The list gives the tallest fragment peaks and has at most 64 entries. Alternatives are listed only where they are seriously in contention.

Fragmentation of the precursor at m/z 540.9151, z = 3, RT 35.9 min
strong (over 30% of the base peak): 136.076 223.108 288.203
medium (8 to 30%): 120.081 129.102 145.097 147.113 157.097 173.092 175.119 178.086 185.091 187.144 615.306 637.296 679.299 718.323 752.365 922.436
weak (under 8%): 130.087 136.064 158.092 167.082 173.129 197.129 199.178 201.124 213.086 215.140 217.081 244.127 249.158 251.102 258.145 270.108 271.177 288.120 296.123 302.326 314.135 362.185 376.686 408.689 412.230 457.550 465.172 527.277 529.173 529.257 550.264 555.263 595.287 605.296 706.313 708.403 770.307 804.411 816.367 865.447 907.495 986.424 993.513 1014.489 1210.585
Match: YSPSEAGLHEM[+15.9949]DIR (high)
Modified residues: oxidation on M11
Theoretical neutral mass: 1619.7250 Da
Mass error: -0.9 ppm
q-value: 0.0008
Protein: Filamin-A (Flna, Q8BTM8)
Residues whose order the peaks leave open: Y1-S2, S4-E5, A6-L8, H9-E10, M11-D12
Labelled peaks: 136.076 imm(Y); 157.097 int SP-CO; 158.092 y(1)-NH3; 167.082 int SP-H2O; 175.119 y(1); 185.091 int SP; 217.081 int SE; 223.108 a(2); 251.102 b(2); 270.108 int SEA-H2O; 271.177 y(2)-NH3; 288.120 int SEA; 288.203 y(2); 296.123 int PSE-H2O; 314.135 int PSE; 376.686 y(6)-CH4SO²⁺; 408.689 y(6)²⁺; 457.550 y(12)³⁺; 529.173 int HEM[+15.9949]D; 529.257 y(9)²⁺; 550.264 y(4); 605.296 y(11)-CH4SO²⁺; 615.306 y(5)-CH4SO; 637.296 y(11)²⁺; 752.365 y(6)-CH4SO; 816.367 y(6); 865.447 y(7)-CH4SO; 993.513 y(9)-CH4SO

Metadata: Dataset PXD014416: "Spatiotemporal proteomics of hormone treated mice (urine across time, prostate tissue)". The sample under study is from Mus musculus. Experimental condition: material: prostate; treatment: untreated; time: 8 weeks. The sample was digested using trypsin. MS/MS on Q Exactive, fragmentation by HCD.